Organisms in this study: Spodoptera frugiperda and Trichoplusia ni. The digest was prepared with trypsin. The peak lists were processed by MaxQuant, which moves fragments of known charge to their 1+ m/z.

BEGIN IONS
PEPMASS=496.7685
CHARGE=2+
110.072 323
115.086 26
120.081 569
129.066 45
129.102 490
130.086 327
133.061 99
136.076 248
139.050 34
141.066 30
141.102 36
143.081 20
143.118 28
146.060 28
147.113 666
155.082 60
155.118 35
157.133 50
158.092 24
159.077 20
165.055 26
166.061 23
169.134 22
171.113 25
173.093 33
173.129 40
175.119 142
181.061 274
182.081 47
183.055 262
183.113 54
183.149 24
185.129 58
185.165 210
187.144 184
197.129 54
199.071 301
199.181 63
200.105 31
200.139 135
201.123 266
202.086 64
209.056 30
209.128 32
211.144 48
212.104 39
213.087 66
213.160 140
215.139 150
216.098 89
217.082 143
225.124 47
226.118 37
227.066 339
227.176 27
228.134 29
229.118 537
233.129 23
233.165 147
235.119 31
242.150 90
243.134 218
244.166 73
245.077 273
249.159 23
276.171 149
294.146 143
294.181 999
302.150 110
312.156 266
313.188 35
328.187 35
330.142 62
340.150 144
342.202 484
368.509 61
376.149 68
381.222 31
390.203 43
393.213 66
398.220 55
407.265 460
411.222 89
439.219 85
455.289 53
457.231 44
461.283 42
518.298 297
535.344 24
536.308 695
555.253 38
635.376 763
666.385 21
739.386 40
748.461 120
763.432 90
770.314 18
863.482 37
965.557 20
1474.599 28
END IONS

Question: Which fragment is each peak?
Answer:
120.08 → F immonium
129.10 → y1-H2O
130.09 → y1-NH3
147.11 → y1
185.17 → internal IV-CO
201.12 → internal DI-CO
213.16 → internal IV
215.14 → internal EL-CO
217.08 → a2
225.12 → internal EL-H2O
227.07 → b2-H2O
229.12 → internal DI
243.13 → internal EL
245.08 → b2
276.17 → y2-H2O
294.18 → y2
328.19 → internal DIV
340.15 → b3-H2O
342.20 → internal IVE
390.20 → internal ELF
407.27 → y3
439.22 → b4-H2O
455.29 → internal IVEL
457.23 → b4
518.30 → y4-H2O
536.31 → y4
635.38 → y5
748.46 → y6
863.48 → y7

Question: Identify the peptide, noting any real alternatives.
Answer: EDIVELFK
Posterior probability: 0.99

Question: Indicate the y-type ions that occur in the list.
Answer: y1, y2, y3, y4, y5, y6 and y7.

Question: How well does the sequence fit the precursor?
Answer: Theoretical m/z 496.7686; mass error -0.2 ppm.

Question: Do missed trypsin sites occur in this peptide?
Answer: None.